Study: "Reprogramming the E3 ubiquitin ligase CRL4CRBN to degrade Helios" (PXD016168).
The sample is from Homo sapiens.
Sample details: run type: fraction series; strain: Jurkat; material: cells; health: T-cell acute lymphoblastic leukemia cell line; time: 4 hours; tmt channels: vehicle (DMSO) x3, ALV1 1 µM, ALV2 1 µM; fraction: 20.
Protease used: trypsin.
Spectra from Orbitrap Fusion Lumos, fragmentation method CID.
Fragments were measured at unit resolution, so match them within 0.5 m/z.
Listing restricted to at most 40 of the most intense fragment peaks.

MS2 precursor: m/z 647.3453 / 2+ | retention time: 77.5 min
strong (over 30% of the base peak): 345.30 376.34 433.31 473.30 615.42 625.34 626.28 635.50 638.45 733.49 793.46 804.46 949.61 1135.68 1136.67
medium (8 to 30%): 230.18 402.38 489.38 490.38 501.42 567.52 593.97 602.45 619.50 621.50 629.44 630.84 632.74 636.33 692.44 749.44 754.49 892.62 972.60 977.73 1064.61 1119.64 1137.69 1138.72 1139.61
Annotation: 345.30 b1, 376.34 y3-NH3, 402.38 b2, 473.30 a3, 490.38 y4, 501.42 b3, 602.45 b4, 638.45 precursor-H2O 2+, 692.44 y6, 733.49 b5, 793.46 y7, 804.46 b6, 892.62 y8, 949.61 y9, 972.60 b8, 1119.64 b9
Peptide candidates:
* (tmt)-DGVTMAPAFR - 99%
Theoretical neutral mass: 1292.6750 Da | Error: +0.8 ppm | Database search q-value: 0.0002 | Source protein: Fibronectin type III and SPRY domain-containing protein 1 (FSD1, Q9BTV5) | Residues: 122-131 | Stretches of unproven order: P7-A8